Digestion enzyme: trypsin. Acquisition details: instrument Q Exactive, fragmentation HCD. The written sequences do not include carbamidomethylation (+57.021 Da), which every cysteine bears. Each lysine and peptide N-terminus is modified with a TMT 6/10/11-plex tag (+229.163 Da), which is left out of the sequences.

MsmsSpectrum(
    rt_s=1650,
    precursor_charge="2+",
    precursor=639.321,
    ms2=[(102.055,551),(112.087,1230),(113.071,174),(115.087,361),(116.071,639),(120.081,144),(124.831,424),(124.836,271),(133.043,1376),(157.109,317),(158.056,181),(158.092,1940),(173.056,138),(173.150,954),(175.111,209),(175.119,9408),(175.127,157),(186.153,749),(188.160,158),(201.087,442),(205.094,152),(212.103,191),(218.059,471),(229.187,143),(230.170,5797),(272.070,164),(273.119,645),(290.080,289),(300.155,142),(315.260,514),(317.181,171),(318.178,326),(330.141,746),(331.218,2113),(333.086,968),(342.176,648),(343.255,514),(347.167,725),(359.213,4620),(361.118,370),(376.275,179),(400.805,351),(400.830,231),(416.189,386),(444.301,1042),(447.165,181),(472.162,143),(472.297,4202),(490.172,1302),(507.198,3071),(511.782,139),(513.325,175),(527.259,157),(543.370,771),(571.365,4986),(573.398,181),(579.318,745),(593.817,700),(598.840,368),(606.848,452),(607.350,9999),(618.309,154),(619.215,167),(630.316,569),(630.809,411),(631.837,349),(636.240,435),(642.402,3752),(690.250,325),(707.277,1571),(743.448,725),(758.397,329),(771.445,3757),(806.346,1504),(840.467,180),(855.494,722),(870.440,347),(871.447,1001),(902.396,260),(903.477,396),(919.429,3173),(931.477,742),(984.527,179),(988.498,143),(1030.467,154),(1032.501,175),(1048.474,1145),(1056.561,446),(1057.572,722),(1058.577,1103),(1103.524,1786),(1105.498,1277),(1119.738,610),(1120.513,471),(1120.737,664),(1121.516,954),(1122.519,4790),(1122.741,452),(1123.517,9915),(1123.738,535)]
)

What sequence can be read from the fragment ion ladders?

With m/z 639.321 and charge 2+, the precursor has a neutral mass of 1276.627 Da.

Start at 19.018 (water plus a proton) and follow the y series from the C-terminus:
y1 175.119: +156.101 = R
y3 347.167: +172.048 = a gap that could be D + G
y4 507.198: +160.031 = C(+57.02)
y5 636.240: +129.042 = E
y6 707.277: +71.037 = A
y7 806.346: +99.069 = V
y8 919.429: +113.083 = L/I
From the final y ion to the whole peptide (MH+): 358.21 = E with the terminal +229.16

The b series is read from the N-terminus and starts from a proton (1.007):
b1 359.213: +358.206 = E with the terminal +229.16
b2 472.297: +113.084 = L/I
b3 571.365: +99.068 = V
b4 642.402: +71.037 = A
b5 771.445: +129.043 = E
b6 931.477: +160.032 = C(+57.02)
b7 988.498: +57.021 = G
b8 1103.524: +115.026 = D
Delta (MH+ - H2O - last b): 156.10 = R

The peptide matched here is ELVAECGDR; its mass is calculated as 1276.628 Da. Note that the steps do not separate L from I.

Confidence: almost certain, 99%
Peak assignments: 175.119 (y1), 347.167 (y3), 507.198 (y4), 636.240 (y5), 707.277 (y6), 806.346 (y7), 919.429 (y8), 359.213 (b1), 472.297 (b2), 571.365 (b3), 642.402 (b4), 771.445 (b5), 931.477 (b6), 988.498 (b7), 1103.524 (b8), 157.109 (y1-18), 158.092 (y1-17), 273.119 (y2-17), 330.141 (y3-17), 490.172 (y4-17), 619.215 (y5-17), 690.250 (y6-17), 902.396 (y8-17), 331.218 (a1), 444.301 (a2), 543.370 (a3), 743.448 (a5), 903.477 (a6), 630.316 (precursor-18^2+), 630.809 (precursor-17^2+), 173.056 (internal-GD), 201.087 (internal-AE), 218.059 (internal-CG), 272.070 (internal-EC-18), 290.080 (internal-EC), 300.155 (internal-VAE), 333.086 (internal-CGD), 361.118 (internal-AEC), 102.055 (imm E), 112.087 (imm R-17), 133.043 (imm C(cam)), 230.170 (cleaved tag)